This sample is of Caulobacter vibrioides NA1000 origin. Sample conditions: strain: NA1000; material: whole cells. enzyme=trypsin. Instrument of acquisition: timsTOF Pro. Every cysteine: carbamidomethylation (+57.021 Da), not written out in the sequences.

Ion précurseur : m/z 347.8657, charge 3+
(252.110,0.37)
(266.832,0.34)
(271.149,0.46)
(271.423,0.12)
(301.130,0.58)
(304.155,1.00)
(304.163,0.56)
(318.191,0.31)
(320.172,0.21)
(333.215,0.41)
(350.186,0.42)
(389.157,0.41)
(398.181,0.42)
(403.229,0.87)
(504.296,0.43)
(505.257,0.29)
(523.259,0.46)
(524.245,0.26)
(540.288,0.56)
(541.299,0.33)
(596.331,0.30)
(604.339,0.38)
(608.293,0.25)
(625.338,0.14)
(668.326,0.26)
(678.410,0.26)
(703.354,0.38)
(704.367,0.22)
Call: LKPYHVER
Posterior probability: 0.98
Modified residues: none; Elemental formula: C48H76N14O12; Calculated mass: 1040.5767 Da; Mass error: -1.4 ppm; Explained intensity: 30%; Bonds covered: 4 of 7; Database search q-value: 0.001; Protein match: Glycosyltransferase (CCNA_00466, A0A0H3C5G9); Precursor neutral mass: 1040.575 Da
What each peak is: y2 = 304.16; internal-PYH = 398.18; y3 = 403.23; y4-NH3 = 523.26; y4 = 540.29; y5 = 703.35